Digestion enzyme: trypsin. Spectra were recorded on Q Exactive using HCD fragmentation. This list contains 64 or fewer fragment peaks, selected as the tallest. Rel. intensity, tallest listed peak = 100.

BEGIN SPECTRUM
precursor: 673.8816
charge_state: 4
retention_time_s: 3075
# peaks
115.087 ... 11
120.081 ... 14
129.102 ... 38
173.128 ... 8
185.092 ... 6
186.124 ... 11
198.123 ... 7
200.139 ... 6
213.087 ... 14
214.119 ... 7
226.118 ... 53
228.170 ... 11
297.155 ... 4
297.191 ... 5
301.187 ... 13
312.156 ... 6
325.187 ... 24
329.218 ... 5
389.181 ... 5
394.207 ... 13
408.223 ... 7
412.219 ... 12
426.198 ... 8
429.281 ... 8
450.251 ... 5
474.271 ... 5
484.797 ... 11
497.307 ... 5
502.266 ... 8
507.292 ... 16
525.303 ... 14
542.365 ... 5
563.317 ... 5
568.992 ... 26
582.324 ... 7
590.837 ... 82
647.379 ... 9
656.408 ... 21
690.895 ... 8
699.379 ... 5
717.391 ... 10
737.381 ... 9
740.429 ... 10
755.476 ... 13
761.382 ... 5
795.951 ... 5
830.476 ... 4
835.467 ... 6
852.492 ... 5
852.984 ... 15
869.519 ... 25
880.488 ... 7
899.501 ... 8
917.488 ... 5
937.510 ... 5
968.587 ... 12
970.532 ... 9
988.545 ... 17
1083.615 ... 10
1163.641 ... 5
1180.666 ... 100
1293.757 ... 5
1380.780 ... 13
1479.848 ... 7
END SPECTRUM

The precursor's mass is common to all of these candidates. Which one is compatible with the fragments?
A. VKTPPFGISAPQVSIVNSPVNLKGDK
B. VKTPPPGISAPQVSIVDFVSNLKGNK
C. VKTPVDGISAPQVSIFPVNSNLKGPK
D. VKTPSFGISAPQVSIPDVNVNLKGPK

Result: D, VKTPSFGISAPQVSIPDVNVNLKGPK.

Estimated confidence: 0.99
Peak assignments:
y3: 301.187
y4: 429.281
y5: 542.365
y6: 656.408
y7: 755.476
y8: 869.519
y9: 968.587
y9++: 484.797
y10: 1083.615
y11: 1180.666
y11++: 590.837
y12: 1293.757
y12++: 647.379
y13: 1380.780
y13++: 690.895
y14: 1479.848
y14++: 740.429
y16++: 852.984
y16+++: 568.992
b2: 228.170
b3: 329.218
b7: 717.391
b8: 830.476
b10: 988.545
y1-H2O: 129.102
y8-NH3: 852.492
y11-NH3: 1163.641
y11-NH3++: 582.324
y15-NH3++: 795.951
b7-H2O: 699.379
b9-H2O: 899.501
b9-H2O++: 450.251
b10-H2O: 970.532
internal PS: 185.092
internal KG: 186.124
internal PQ-CO: 198.123
internal PD: 213.087
internal VN: 214.119
internal PQ: 226.118
internal APQ: 297.155
internal PDV: 312.156
internal PQV: 325.187
internal PSFG: 389.181
internal PQVS: 412.219
internal PDVN: 426.198
internal PSFGI: 502.266
internal PQVSI: 525.303
Imm-F: 120.081